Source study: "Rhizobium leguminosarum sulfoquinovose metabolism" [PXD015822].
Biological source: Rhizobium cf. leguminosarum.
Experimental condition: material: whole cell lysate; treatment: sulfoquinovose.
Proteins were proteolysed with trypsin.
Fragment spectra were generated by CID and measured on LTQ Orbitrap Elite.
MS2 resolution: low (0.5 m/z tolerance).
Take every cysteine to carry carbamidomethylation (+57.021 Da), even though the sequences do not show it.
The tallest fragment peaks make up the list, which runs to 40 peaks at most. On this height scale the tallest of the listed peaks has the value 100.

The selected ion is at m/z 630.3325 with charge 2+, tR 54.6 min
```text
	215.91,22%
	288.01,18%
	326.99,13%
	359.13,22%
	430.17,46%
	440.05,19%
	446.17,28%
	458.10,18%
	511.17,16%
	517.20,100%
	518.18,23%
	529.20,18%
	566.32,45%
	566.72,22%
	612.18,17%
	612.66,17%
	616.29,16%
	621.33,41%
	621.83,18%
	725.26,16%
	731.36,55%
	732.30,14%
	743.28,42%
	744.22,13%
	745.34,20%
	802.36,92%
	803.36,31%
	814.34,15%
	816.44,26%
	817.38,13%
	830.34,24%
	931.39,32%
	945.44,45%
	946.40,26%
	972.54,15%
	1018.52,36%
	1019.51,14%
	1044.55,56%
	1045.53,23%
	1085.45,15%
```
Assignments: 288.01: y(2) +LR, 359.13: y(3) +A, 430.17: y(4) +A, 517.20: y(5) +S, 616.29: y(6) +V, 731.36: y(7) +D, 802.36: y(8) +A, 931.39: y(9) +E, 1018.52: y(10) +S, 566.32: y(11)++ +L, 458.10: b(5), 529.20: b(6) +A, 743.28: b(8) +DV, 830.34: b(9) +S, 972.54: b(11) +AA, 1085.45: b(12) +L, 440.05: b(5)-H2O, 511.17: b(6)-H2O, 725.26: b(8)-H2O, 621.33: precursor-H2O++, 518.18: y(5) M+1, 732.30: y(7) M+1, 744.22: b(8) M+1, 803.36: y(8) M+1, 1019.51: y(10) M+1
Candidates, best first:
  GALSEADVSAALR | 0.99
Mods: none
Chemical formula: C52H90N16O20
Explained intensity: 68%
Neutral mass: 1258.650 Da